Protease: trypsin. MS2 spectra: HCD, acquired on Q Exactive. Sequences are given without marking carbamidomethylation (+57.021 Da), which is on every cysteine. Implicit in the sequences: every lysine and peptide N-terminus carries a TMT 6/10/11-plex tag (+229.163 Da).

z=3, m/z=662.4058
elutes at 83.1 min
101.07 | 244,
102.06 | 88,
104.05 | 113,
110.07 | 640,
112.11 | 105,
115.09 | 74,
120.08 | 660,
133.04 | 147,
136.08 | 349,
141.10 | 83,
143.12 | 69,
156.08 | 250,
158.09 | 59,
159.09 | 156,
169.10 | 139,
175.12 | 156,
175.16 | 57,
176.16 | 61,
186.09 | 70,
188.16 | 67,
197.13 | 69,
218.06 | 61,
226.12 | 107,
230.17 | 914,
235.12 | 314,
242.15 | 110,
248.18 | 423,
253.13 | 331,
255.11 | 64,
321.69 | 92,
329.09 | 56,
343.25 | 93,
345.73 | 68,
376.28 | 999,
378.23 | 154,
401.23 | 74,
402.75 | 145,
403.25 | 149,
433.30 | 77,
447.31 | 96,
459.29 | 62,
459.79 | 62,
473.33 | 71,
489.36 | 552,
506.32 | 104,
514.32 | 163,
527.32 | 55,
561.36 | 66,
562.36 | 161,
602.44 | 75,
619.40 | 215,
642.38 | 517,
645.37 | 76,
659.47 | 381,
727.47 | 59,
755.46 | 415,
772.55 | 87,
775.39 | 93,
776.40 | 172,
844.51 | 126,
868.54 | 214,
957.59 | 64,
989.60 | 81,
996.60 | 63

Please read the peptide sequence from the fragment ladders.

The precursor's neutral mass is 1984.196 Da, given m/z 662.4058 and charge 3+.

For the y series, read from the C-terminus and start from water plus a proton (19.018):
y1 376.28: +357.26 = K(+229.16)
y2 489.36: +113.08 = L/I
y3 602.44: +113.08 = L/I
y4 659.47: +57.03 = G
y5 772.55: +113.08 = L/I
y7 989.60: +217.05 = a gap that may be C(+57.02) + G (this step gives no order)
End of the y ladder to MH+: 995.60 = a gap, left open

Start at 1.007 (a proton) and follow the b series from the N-terminus:
b2 401.23: +400.22 = a gap that may be G + N, after taking off the terminal +229.16 (this step gives no order)
b3 514.32: +113.09 = L/I
b4 642.38: +128.06 = Q
b5 755.46: +113.08 = L/I
b6 868.54: +113.08 = L/I
b7 996.60: +128.06 = Q

Result: {400.22}LQLLQ{217.05}LGLLK, incomplete where a mass is shown. Read L as L or I.

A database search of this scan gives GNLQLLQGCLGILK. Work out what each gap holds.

400.22 = [TMT6plex]-GN (calculated 400.227)
217.05 = GC[Carbamidomethyl] (calculated 217.052)
Its calculated mass is 1984.191 Da, and the precursor gives 1984.196.

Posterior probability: 99%
Ion assignments:
- imm Q, 101.07
- imm C(cam), 133.04
- whole tag, 230.17
- y1, 376.28
- b2, 401.23
- y2, 489.36
- b3, 514.32
- y3, 602.44
- b4, 642.38
- y4, 659.47
- a5, 727.47
- b5, 755.46
- y5, 772.55
- b6, 868.54
- y7, 989.60
- b7, 996.60